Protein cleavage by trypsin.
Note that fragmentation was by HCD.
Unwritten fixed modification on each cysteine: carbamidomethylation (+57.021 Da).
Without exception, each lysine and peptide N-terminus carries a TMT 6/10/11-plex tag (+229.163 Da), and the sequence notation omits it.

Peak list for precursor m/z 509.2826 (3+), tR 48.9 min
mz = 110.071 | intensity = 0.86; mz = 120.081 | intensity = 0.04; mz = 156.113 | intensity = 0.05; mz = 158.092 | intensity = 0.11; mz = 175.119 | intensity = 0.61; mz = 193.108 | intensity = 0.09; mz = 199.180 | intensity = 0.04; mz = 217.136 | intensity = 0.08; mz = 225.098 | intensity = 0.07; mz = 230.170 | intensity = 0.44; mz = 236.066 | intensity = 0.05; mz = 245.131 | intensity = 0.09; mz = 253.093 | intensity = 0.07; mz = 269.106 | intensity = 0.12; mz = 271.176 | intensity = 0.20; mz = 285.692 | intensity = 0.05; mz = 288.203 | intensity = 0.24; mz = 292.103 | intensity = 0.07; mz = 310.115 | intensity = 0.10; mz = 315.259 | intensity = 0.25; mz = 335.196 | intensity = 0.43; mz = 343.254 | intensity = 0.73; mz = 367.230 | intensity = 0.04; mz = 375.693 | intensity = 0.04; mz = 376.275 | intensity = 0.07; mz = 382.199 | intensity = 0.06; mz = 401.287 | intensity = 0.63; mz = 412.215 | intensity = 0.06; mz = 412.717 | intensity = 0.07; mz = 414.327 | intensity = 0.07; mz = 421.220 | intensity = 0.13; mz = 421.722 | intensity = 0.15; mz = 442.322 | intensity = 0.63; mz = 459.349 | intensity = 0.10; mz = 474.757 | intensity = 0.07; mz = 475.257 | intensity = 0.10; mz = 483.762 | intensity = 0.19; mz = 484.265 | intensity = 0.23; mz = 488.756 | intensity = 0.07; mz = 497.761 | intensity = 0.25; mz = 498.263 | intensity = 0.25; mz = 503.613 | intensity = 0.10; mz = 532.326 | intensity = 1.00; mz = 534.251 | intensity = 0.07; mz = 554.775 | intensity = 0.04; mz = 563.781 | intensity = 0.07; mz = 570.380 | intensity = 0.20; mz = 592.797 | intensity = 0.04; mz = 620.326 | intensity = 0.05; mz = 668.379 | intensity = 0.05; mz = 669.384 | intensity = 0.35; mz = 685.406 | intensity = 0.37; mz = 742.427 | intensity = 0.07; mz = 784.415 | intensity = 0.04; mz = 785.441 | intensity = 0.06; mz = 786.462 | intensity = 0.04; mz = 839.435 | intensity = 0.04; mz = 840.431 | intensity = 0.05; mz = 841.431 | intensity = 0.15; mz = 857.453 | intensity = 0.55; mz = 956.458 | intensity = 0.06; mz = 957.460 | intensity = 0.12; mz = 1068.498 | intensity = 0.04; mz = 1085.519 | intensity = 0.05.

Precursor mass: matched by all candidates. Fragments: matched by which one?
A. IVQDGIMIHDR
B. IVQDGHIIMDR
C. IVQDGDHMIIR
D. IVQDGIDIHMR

C
Totals of matched b and y ions: 10 for A, 10 for B, 17 for C and 10 for D.

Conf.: 99%
Assigned peaks:
y4 532.326
immonium H 110.071
b1 343.254
y3 401.287
b2 442.322
y1 175.119
b6 857.453
tag ion 230.170
y5++ 335.196
b4 685.406
y5 669.384
b7++ 13C 498.263
a1 315.259
b7++ 497.761
y2 288.203
y2-NH3 271.176
b3 570.380
y7 841.431
y7++ 421.220
int(HM) 269.106
y1-NH3 158.092
int(GDH) 310.115
int(MI) 245.131
int(MI-CO) 217.136
b7-H2O++ 488.756
int(DH) 253.093
b5 742.427
a2 414.327
y9-NH3++ 534.251
y7-H2O++ 13C 412.717
int(DH-CO) 225.098
y7-H2O++ 412.215
y8 956.458
b6-NH3 840.431
b4-NH3 668.379
y6 784.415